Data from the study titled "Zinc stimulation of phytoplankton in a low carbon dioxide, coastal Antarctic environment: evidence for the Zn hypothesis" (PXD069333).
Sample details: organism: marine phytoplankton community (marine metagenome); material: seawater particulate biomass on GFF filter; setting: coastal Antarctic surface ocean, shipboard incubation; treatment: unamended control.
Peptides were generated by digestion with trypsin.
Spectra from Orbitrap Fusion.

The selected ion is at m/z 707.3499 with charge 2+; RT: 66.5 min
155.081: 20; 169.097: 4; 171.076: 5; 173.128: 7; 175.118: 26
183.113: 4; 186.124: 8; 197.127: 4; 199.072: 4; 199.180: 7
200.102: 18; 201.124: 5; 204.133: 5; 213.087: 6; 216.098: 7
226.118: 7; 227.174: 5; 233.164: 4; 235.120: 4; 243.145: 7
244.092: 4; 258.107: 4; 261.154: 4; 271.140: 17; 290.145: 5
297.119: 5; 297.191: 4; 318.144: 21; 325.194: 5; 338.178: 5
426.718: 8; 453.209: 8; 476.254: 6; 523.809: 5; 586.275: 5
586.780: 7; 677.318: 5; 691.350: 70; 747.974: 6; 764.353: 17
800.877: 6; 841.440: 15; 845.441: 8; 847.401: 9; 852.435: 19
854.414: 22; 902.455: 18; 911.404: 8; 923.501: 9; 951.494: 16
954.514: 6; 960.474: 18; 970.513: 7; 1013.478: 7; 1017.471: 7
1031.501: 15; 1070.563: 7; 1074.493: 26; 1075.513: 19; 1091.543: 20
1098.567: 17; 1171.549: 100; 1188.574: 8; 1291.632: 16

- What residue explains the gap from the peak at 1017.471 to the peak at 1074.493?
  The observed gap, 57.022, agrees with the residue mass of glycine (G), 57.021.

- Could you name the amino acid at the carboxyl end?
  That is arginine (R).

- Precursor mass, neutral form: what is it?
  Using (m/z − 1.00728) × 2, the mass is 1412.685 Da.

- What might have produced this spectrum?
  GGKPGYYPSFQGR [very high, 99%]

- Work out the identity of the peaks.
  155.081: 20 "none"; 169.097: 4 "none"; 171.076: 5 "none"; 173.128: 7 "none"; 175.118: 26 "y1+"
183.113: 4 "none"; 186.124: 8 "none"; 197.127: 4 "none"; 199.072: 4 "none"; 199.180: 7 "none"
200.102: 18 "none"; 201.124: 5 "none"; 204.133: 5 "none"; 213.087: 6 "none"; 216.098: 7 "none"
226.118: 7 "b3-NH3+"; 227.174: 5 "none"; 233.164: 4 "none"; 235.120: 4 "none"; 243.145: 7 "b3+"
244.092: 4 "none"; 258.107: 4 "none"; 261.154: 4 "none"; 271.140: 17 "none"; 290.145: 5 "none"
297.119: 5 "none"; 297.191: 4 "none"; 318.144: 21 "int. PGY"; 325.194: 5 "none"; 338.178: 5 "none"
426.718: 8 "none"; 453.209: 8 "none"; 476.254: 6 "none"; 523.809: 5 "none"; 586.275: 5 "y10++"
586.780: 7 "y10++ M+1"; 677.318: 5 "none"; 691.350: 70 "y6+"; 747.974: 6 "none"; 764.353: 17 "none"
800.877: 6 "none"; 841.440: 15 "none"; 845.441: 8 "none"; 847.401: 9 "none"; 852.435: 19 "none"
854.414: 22 "y7+"; 902.455: 18 "none"; 911.404: 8 "none"; 923.501: 9 "none"; 951.494: 16 "none"
954.514: 6 "none"; 960.474: 18 "none"; 970.513: 7 "none"; 1013.478: 7 "none"; 1017.471: 7 "y8+"
1031.501: 15 "none"; 1070.563: 7 "none"; 1074.493: 26 "y9+"; 1075.513: 19 "none"; 1091.543: 20 "none"
1098.567: 17 "none"; 1171.549: 100 "y10+"; 1188.574: 8 "none"; 1291.632: 16 "none"

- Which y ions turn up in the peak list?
  y1, y6, y7, y8, y9 and y10.